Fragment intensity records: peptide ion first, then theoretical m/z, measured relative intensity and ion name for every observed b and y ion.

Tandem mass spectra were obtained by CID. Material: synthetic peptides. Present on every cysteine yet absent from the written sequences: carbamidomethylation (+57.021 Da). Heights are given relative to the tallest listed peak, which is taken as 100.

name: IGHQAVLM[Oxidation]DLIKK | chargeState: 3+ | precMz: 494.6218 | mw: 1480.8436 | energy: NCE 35
Peak	Mass	intensity	ion
1	1207.650	3	b11
2	1174.686	1	y10
3	1094.566	3	b10
4	1046.628	2	y9
5	981.482	4	b9
6	975.591	1	y8
7	876.522	11	y7
8	866.455	1	b8
9	763.438	25	y6
10	719.420	13	b7
11	684.887	100	y12^2
12	668.376	9	b12^2
13	656.376	52	y11^2
14	616.403	28	y5
15	606.336	40	b6
16	604.329	7	b11^2
17	587.847	19	y10^2
18	547.787	8	b10^2
19	523.818	20	y9^2
20	507.267	7	b5
21	501.376	11	y4
22	488.299	50	y8^2
23	436.230	16	b4
24	433.731	9	b8^2
25	388.292	13	y3
26	382.223	14	y6^2
27	360.214	5	b7^2
28	308.172	14	b3
29	303.672	5	b6^2
30	275.208	8	y2
31	254.137	2	b5^2
32	251.192	5	y4^2
33	218.619	1	b4^2
34	171.113	5	b2
35	147.113	5	y1
//

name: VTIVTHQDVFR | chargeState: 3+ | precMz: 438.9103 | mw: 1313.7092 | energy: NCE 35
Peak	Mass	intensity	ion
1	1001.516	1	y8
2	902.448	2	y7
3	894.468	1	b8
4	801.400	1	y6
5	779.441	1	b7
6	664.341	7	y5
7	651.382	1	b6
8	570.806	1	b10^2
9	536.283	4	y4
10	514.324	1	b5
11	501.262	100	y8^2
12	497.272	1	b9^2
13	451.728	79	y7^2
14	447.738	1	b8^2
15	421.256	10	y3
16	413.276	11	b4
17	401.204	16	y6^2
18	390.224	1	b7^2
19	332.674	7	y5^2
20	326.195	2	b6^2
21	322.187	2	y2
22	314.207	6	b3
23	211.132	1	y3^2
24	201.123	76	b2
25	175.119	1	y1
//

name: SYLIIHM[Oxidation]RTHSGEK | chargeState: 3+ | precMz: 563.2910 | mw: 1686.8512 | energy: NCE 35
Peak	Mass	intensity	ion
1	1211.595	1	y10
2	1131.598	1	b9
3	1098.511	1	y9
4	1030.550	3	b8
5	961.452	2	y8
6	874.449	1	b7
7	814.417	1	y7
8	800.917	3	y13^2
9	771.380	47	b13^2
10	727.414	6	b6
11	719.385	100	y12^2
12	678.348	6	b11^2
13	662.843	55	y11^2
14	658.315	4	y6
15	634.832	4	b10^2
16	606.301	24	y10^2
17	590.355	4	b5
18	566.303	1	b9^2
19	557.268	41	y5
20	549.759	28	y9^2
21	515.779	42	b8^2
22	481.230	11	y8^2
23	477.271	20	b4
24	437.728	1	b7^2
25	420.209	5	y4
26	364.211	15	b6^2
27	364.187	15	b3
28	333.177	2	y3
29	329.661	2	y6^2
30	279.138	1	y5^2
31	276.155	3	y2
32	251.103	18	b2
33	210.608	1	y4^2
34	167.092	1	y3^2
//

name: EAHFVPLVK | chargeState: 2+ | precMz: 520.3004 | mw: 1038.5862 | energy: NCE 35
Peak	Mass	intensity	ion
1	910.551	1	y8
2	893.488	7	b8
3	839.514	2	y7
4	794.420	3	b7
5	702.455	28	y6
6	681.336	1	b6
7	584.283	6	b5
8	555.386	15	y5
9	485.214	4	b4
10	456.318	34	y4
11	447.248	1	b8^2
12	420.261	100	y7^2
13	397.713	1	b7^2
14	359.265	1	y3
15	341.171	1	b6^2
16	338.146	8	b3
17	278.197	1	y5^2
18	246.181	3	y2
19	243.111	1	b4^2
20	201.087	1	b2
21	147.113	1	y1
//

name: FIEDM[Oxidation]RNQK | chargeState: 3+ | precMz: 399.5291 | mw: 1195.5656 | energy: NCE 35
Peak	Mass	intensity	ion
1	922.409	1	b7
2	808.366	1	b6
3	807.378	1	y6
4	692.351	1	y5
5	525.737	10	b8^2
6	525.256	15	y8^2
7	505.229	8	b4
8	468.714	100	y7^2
9	461.708	1	b7^2
10	404.687	1	b6^2
11	404.193	1	y6^2
12	390.202	1	b3
13	346.679	40	y5^2
14	275.171	1	y2
15	273.161	1	y4^2
16	261.160	12	b2
17	195.111	1	y3^2
18	147.113	1	y1
//

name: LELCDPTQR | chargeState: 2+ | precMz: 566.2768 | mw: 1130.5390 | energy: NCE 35
Peak	Mass	intensity	ion
1	1018.462	2	y8
2	957.435	6	b8
3	889.420	89	y7
4	829.376	2	b7
5	776.336	68	y6
6	728.328	2	b6
7	631.276	29	b5
8	616.305	57	y5
9	516.249	15	b4
10	509.735	7	y8^2
11	501.278	66	y4
12	445.213	100	y7^2
13	404.225	5	y3
14	356.218	15	b3
15	303.178	2	y2
16	251.143	1	y4^2
17	243.134	47	b2
18	175.119	3	y1
//

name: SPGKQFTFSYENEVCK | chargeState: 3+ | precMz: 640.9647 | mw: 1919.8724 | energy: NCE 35
Peak	Mass	intensity	ion
1	1276.551	1	y10
2	1272.589	1	b11
3	1175.504	9	y9
4	1143.547	3	b10
5	1028.435	57	y8
6	980.484	22	b9
7	941.403	67	y7
8	917.427	3	y15^2
9	893.452	36	b8
10	887.891	52	b15^2
11	868.901	36	y14^2
12	840.390	3	y13^2
13	807.875	38	b14^2
14	778.340	100	y6
15	758.341	35	b13^2
16	746.383	28	b7
17	712.314	1	y11^2
18	693.820	14	b12^2
19	649.297	59	y5
20	645.336	5	b6
21	636.798	1	b11^2
22	588.255	37	y9^2
23	572.277	36	b10^2
24	535.254	16	y4
25	514.721	37	y8^2
26	498.267	9	b5
27	490.745	33	b9^2
28	471.205	33	y7^2
29	447.229	26	b8^2
30	406.212	22	y3
31	389.674	3	y6^2
32	373.695	7	b7^2
33	370.208	9	b4
34	325.152	1	y5^2
35	323.171	1	b6^2
36	307.143	34	y2
37	242.114	1	b3
38	185.608	1	b4^2
39	185.092	1	b2
//

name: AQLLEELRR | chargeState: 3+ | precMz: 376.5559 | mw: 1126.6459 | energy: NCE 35
Peak	Mass	intensity	ion
1	702.389	1	y5
2	684.356	1	b6
3	573.347	1	y4
4	555.314	1	b5
5	528.812	4	y8^2
6	477.274	1	b8^2
7	464.782	100	y7^2
8	444.304	1	y3
9	426.271	1	b4
10	408.240	14	y6^2
11	351.698	2	y5^2
12	331.220	1	y2
13	313.187	3	b3
14	287.177	1	y4^2
15	222.656	3	y3^2
16	200.103	12	b2
17	175.119	1	y1
18	166.114	3	y2^2
//

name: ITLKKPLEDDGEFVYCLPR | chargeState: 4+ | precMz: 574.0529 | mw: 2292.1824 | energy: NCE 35
Peak	Mass	intensity	ion
1	1210.668	1	b11
2	1153.646	1	b10
3	1090.556	1	y18^2
4	1040.033	1	y17^2
5	1038.619	1	b9
6	1011.516	1	b17^2
7	983.491	1	y16^2
8	954.974	3	b16^2
9	923.592	1	b8
10	919.443	1	y15^2
11	874.959	8	b15^2
12	855.396	1	y14^2
13	807.418	4	y6
14	794.550	32	b7
15	793.427	100	b14^2
16	750.327	2	y12^2
17	743.893	93	b13^2
18	708.350	41	y5
19	707.031	4	b18^3
20	693.691	6	y17^3
21	681.466	5	b6
22	674.680	6	b17^3
23	670.359	20	b12^2
24	655.996	6	y16^3
25	636.985	7	b16^3
26	628.292	5	y10^2
27	613.298	3	y15^3
28	605.838	1	b11^2
29	584.413	7	b5
30	583.642	5	b15^3
31	545.286	42	y4
32	542.268	9	y8^2
33	529.287	24	b14^3
34	496.264	4	b13^3
35	477.747	13	y7^2
36	462.300	2	b8^2
37	456.318	3	b4
38	447.242	2	b12^3
39	404.227	7	b11^3
40	404.213	7	y6^2
41	385.256	16	y3
42	385.220	16	b10^3
43	354.679	31	y5^2
44	341.237	1	b6^2
45	328.223	1	b3
46	273.147	4	y4^2
47	272.172	6	y2
48	215.139	1	b2
49	195.476	1	b5^3
50	193.132	1	y3^2
51	175.119	2	y1
//